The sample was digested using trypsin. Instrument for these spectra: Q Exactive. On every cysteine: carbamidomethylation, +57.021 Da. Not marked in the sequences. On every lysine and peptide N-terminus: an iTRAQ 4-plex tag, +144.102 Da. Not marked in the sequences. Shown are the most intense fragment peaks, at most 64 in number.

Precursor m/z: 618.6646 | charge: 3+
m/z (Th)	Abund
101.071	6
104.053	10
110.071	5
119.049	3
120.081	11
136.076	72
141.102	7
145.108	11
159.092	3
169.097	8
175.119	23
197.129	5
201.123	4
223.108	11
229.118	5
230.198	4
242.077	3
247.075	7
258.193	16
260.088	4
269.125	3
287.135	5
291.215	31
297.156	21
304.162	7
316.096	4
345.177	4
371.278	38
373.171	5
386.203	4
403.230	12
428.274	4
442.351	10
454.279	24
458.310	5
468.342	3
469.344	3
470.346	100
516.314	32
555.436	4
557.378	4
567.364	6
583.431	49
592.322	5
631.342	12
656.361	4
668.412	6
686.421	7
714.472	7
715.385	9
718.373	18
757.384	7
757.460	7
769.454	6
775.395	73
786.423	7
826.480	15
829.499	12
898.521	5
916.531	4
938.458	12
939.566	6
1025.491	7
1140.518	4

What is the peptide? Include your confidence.
IIVIMDSYGSDLVER, probability 0.99

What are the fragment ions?
104.05 Imm-M, 136.08 Imm-Y, 145.11 cleaved tag, 175.12 y1, 201.12 DL-CO internal, 229.12 DL internal, 230.20 a1, 242.08 GSD-H2O internal, 247.08 MD internal, 258.19 b1, 260.09 GSD internal, 287.14 y2-NH3, 304.16 y2, 371.28 b2, 373.17 GSDL internal, 386.20 y3-NH3, 403.23 y3, 442.35 a3, 470.35 b3, 516.31 y4, 555.44 a4, 583.43 b4, 631.34 y5, 714.47 b5, 718.37 y6, 757.38 y7-H2O, 775.40 y7, 829.50 b6, 898.52 b7-H2O, 916.53 b7, 938.46 y8, 1025.49 y9, 1140.52 y10